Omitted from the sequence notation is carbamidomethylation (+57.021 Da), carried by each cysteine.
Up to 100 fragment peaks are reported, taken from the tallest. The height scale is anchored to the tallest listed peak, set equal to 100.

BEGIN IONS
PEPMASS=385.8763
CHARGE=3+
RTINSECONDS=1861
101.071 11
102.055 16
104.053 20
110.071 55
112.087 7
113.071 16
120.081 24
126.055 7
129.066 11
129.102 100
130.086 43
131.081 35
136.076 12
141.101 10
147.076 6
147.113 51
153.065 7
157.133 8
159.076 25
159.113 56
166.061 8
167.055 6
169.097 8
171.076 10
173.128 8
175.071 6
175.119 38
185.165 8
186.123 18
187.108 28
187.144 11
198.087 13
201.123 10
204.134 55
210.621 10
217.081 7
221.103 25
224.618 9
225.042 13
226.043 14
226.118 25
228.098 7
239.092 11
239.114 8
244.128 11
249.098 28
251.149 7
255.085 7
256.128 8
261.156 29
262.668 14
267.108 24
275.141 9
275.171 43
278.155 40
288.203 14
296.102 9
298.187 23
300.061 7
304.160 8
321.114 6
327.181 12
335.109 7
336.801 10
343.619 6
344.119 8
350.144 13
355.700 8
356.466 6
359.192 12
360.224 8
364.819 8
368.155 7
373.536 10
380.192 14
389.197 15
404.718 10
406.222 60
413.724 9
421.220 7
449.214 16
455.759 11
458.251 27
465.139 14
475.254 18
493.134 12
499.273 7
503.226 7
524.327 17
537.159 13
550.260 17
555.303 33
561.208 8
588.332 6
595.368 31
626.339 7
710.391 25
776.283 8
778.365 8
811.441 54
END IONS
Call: ASSVTDAHVLR [99%]
Modifications: none; Theoretical neutral mass: 1154.6044 Da; Matched intensity: 25%; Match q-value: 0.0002; Residues the ladder does not order: A1-S2, H8-V9
Peak labels: {"110.071": "imm H", "112.087": "imm R-17", "131.081": "a(2)", "159.076": "b(2)", "175.119": "y(1)", "228.098": "b(3)-18", "262.668": "y(4)^2", "288.203": "y(2)", "298.187": "y(5)^2", "355.700": "y(6)^2", "406.222": "y(7)^2", "455.759": "y(8)^2", "499.273": "y(9)^2", "524.327": "y(4)", "595.368": "y(5)", "710.391": "y(6)", "811.441": "y(7)"}

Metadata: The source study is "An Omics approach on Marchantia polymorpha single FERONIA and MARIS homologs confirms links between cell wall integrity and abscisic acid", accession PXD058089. The sample originates from Marchantia polymorpha. Conditions of this sample: run type: fraction series; material: thallus with rhizoids; pooled conditions: Tak-1, Tak-2, Mpfer-1, Mpmri-1; extract: strong cation exchange fractionation; fraction: SCX fraction 8. The digestion used trypsin. Instrument: Q Exactive Plus, HCD.